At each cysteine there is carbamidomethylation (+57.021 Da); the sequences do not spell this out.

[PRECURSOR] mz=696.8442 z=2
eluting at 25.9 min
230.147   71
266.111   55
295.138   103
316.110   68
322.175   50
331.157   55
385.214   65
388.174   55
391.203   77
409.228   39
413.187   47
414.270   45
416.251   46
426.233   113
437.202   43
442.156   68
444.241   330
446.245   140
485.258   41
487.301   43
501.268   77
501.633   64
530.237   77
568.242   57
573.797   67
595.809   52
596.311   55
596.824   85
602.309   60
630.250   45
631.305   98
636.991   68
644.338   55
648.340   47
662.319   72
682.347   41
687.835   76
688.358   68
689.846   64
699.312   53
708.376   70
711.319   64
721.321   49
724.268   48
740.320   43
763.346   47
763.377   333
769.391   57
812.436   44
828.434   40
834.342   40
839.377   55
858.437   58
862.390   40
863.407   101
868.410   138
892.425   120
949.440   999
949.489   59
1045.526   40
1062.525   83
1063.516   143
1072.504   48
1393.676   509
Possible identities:
* SDKIGETMALGDR - near certain, 99%
Theoretical neutral mass: 1391.6715 Da
Error: +1.7 ppm
Explained intensity: 40%
Backbone bonds with an ion: 7 of 12
Taxon: Caulobacter vibrioides
Residues the ladder does not order: S1-D2, A9-R13
Fragment annotation:
m/z 949.44: y9
m/z 763.38: y7
m/z 444.24: b4
m/z 892.43: y8
m/z 426.23: b4-H2O
m/z 1062.53: y10
m/z 501.27: b5
m/z 687.84: precursor-H2O++
m/z 662.32: y6
m/z 331.16: b3
m/z 596.31: y11++ isotope
m/z 595.81: y11++
m/z 416.25: a4
m/z 862.39: b8

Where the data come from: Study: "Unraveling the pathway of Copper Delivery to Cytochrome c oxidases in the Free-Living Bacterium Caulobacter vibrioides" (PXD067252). Sample species: Caulobacter vibrioides NA1000. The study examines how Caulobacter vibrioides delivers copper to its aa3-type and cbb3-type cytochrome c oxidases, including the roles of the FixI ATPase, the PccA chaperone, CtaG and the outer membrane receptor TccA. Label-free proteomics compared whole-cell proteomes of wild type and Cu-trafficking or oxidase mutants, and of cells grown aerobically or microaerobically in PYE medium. For digestion, trypsin was used. Instrument of acquisition: timsTOF Pro.